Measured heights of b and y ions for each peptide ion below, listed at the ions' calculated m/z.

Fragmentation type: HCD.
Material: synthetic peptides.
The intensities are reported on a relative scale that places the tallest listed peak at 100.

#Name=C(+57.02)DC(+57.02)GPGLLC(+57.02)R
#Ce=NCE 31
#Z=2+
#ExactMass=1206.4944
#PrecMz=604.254
Product m/z | intensity | Annotation
:--- | :--- | :---
175.119 | 12 | y1
276.065 | 45 | b2
335.150 | 23 | y2
358.200 | 18 | y6²⁺
386.710 | 2 | y7²⁺
436.096 | 28 | b3
448.234 | 40 | y3
466.726 | 6 | y8²⁺
493.117 | 6 | b4
561.318 | 11 | y4
618.339 | 19 | y5
647.191 | 1 | b6
715.392 | 94 | y6
760.275 | 4 | b7
772.413 | 100 | y7
873.359 | 1 | b8
932.444 | 71 | y8
1047.471 | 20 | y9

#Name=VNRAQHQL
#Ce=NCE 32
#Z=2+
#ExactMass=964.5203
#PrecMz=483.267
Product m/z | intensity | Annotation
:--- | :--- | :---
132.102 | 5 | y1
260.160 | 11 | y2
353.691 | 43 | b6²⁺
370.220 | 7 | b3
397.219 | 10 | y3
417.720 | 66 | b7²⁺
433.733 | 4 | y7²⁺
441.257 | 7 | b4
569.315 | 61 | b5
596.315 | 3 | y5
706.374 | 100 | b6
866.459 | 6 | y7

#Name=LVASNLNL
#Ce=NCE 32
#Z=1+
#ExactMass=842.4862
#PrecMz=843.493
Product m/z | intensity | Annotation
:--- | :--- | :---
213.160 | 100 | b2
246.145 | 42 | y2
284.197 | 85 | b3
359.229 | 19 | y3
371.229 | 15 | b4
485.272 | 88 | b5
598.356 | 84 | b6
712.399 | 19 | b7

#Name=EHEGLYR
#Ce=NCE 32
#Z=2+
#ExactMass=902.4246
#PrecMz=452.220
Product m/z | intensity | Annotation
:--- | :--- | :---
175.119 | 20 | y1
267.109 | 36 | b2
338.182 | 12 | y2
387.698 | 45 | y6²⁺
396.151 | 6 | b3
451.266 | 6 | y3
508.288 | 69 | y4
637.330 | 100 | y5
774.389 | 3 | y6

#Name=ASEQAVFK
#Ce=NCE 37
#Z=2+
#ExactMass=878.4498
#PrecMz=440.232
Product m/z | intensity | Annotation
:--- | :--- | :---
147.113 | 45 | y1
159.076 | 25 | b2
288.119 | 1 | b3
294.181 | 100 | y2
393.250 | 26 | y3
416.178 | 30 | b4
464.287 | 29 | y4
592.345 | 15 | y5
721.388 | 11 | y6
808.420 | 9 | y7

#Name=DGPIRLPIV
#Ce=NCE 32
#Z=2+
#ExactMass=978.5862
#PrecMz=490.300
Product m/z | intensity | Annotation
:--- | :--- | :---
118.086 | 31 | y1
173.056 | 4 | b2
231.170 | 2 | y2
270.108 | 4 | b3
270.150 | 2 | b5²⁺
326.692 | 22 | b6²⁺
328.223 | 12 | y3
375.219 | 100 | b7²⁺
404.276 | 22 | y7²⁺
431.761 | 4 | b8²⁺
432.787 | 1 | y8²⁺
441.307 | 4 | y4
539.294 | 21 | b5
597.408 | 13 | y5
652.378 | 38 | b6
710.492 | 6 | y6
749.430 | 1 | b7
807.545 | 7 | y7
862.515 | 28 | b8

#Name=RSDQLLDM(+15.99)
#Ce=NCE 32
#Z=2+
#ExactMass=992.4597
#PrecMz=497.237
Product m/z | intensity | Annotation
:--- | :--- | :---
166.053 | 96 | y1
244.117 | 2 | b4²⁺
244.140 | 2 | b2
281.080 | 94 | y2
300.659 | 1 | b5²⁺
359.167 | 39 | b3
394.164 | 9 | y3
487.226 | 71 | b4
600.310 | 100 | b5
713.394 | 77 | b6
828.421 | 73 | b7

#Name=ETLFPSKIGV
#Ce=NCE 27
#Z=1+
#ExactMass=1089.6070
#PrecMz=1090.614
Product m/z | intensity | Annotation
:--- | :--- | :---
344.182 | 6 | b3
416.287 | 8 | y4
491.250 | 3 | b4
600.372 | 100 | y6
747.440 | 20 | y7
803.430 | 12 | b7
860.524 | 5 | y8
916.514 | 83 | b8
961.572 | 6 | y9
973.535 | 14 | b9